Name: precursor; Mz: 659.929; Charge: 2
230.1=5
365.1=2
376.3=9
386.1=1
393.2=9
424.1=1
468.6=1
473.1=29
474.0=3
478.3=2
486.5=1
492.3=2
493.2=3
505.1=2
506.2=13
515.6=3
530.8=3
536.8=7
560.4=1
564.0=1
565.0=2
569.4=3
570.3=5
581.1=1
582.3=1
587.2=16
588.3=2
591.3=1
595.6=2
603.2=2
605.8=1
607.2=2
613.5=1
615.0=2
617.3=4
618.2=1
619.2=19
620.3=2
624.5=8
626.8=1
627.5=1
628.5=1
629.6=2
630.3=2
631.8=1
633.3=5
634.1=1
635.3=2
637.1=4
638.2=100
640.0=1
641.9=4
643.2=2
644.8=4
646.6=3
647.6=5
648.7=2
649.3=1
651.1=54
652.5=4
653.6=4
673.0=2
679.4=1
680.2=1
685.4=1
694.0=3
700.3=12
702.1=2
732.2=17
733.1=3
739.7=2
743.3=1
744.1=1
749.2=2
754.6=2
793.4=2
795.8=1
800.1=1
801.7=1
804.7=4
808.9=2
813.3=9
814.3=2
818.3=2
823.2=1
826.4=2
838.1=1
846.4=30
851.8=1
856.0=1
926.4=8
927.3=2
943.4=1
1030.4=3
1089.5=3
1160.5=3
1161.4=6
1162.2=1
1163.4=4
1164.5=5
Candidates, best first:
* [TMT6plex]-YLLLNPK[TMT6plex], secure
PTMs: a TMT 6/10/11-plex tag on the N-terminus and a TMT 6/10/11-plex tag on K7; Molecular formula: C58[13C]8H109N11[15N]2O14; Bond coverage: 6 of 6; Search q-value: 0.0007; Protein: Transcription elongation regulator 1 (Tcerg1, Q8CGF7); Organism: Mus musculus
Peaks accounted for:
376.3	y1
393.2	b1
473.1	y2
474.0	y2 13C
506.2	b2
570.3	y3-NH3
587.2	y3
588.3	y3 13C
619.2	b3
620.3	b3 13C
651.1	precursor-H2O²⁺
700.3	y4
732.2	b4
733.1	b4 13C
813.3	y5
814.3	y5 13C
846.4	b5
926.4	y6
927.3	y6 13C

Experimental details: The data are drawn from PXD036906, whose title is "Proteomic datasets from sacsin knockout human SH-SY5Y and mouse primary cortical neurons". Species of origin: Mus musculus. Enzymatic digestion was performed using trypsin. Fragmented using CID. MS2 resolution: low (0.5 m/z tolerance).